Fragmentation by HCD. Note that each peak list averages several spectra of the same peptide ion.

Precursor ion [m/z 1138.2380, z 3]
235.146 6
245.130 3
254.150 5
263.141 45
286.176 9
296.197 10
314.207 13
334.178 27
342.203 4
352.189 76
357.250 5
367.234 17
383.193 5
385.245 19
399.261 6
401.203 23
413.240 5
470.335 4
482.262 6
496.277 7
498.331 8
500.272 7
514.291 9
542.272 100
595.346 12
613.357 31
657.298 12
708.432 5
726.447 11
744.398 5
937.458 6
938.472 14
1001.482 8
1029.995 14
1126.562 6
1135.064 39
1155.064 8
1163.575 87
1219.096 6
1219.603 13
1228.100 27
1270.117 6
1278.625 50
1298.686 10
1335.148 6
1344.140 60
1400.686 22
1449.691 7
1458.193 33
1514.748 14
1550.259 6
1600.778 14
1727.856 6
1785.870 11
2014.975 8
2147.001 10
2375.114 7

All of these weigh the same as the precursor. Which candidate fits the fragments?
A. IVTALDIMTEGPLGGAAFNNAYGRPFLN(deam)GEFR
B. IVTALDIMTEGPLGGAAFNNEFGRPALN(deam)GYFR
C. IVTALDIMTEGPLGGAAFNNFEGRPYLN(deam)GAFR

B
Matched b and y ions stand at 18 for A, 22 for B and 19 for C.

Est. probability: 0.99
Ions assigned: 542.272 (y4) | 657.298 (y5) | 938.472 (y8) | 1298.686 (y11) | 937.458 (y16++) | 1001.482 (y18++) | 1029.995 (y19++) | 1135.064 (y21++) | 1163.575 (y22++) | 1228.100 (y23++) | 1278.625 (y24++) | 1344.140 (y25++) | 1400.686 (y26++) | 1458.193 (y27++) | 1514.748 (y28++) | 1550.259 (y29++) | 1600.778 (y30++) | 314.207 (b3) | 385.245 (b4) | 498.331 (b5) | 613.357 (b6) | 726.447 (b7) | 1155.064 (y22-NH3++) | 1219.096 (y23-H2O++) | 1270.117 (y24-NH3++) | 1335.148 (y25-H2O++) | 1449.691 (y27-NH3++) | 296.197 (b3-H2O) | 367.234 (b4-H2O) | 595.346 (b6-H2O) | 708.432 (b7-H2O) | 357.250 (a4) | 470.335 (a5) | 245.130 (int IM) | 286.176 (int TAL) | 342.203 (int LDI) | 401.203 (int TALD) | 413.240 (int ALDI) | 1219.603 (y23-H2O++ isotope)